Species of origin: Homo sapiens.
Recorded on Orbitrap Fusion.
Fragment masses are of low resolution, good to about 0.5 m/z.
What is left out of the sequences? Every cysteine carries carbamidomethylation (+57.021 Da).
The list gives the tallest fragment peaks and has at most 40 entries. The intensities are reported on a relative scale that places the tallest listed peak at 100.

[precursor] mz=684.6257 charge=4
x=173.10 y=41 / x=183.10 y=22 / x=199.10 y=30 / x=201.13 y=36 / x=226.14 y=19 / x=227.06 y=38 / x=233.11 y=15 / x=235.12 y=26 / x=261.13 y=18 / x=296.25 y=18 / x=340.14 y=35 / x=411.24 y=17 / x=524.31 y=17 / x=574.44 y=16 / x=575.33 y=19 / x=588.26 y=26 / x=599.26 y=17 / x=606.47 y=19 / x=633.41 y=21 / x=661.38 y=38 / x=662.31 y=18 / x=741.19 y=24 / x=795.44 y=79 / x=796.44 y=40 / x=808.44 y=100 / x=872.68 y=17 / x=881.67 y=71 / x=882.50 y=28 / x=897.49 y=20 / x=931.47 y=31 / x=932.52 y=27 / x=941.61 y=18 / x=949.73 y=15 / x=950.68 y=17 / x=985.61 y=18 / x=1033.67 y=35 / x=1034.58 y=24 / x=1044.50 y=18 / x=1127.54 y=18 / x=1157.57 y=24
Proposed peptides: no confident match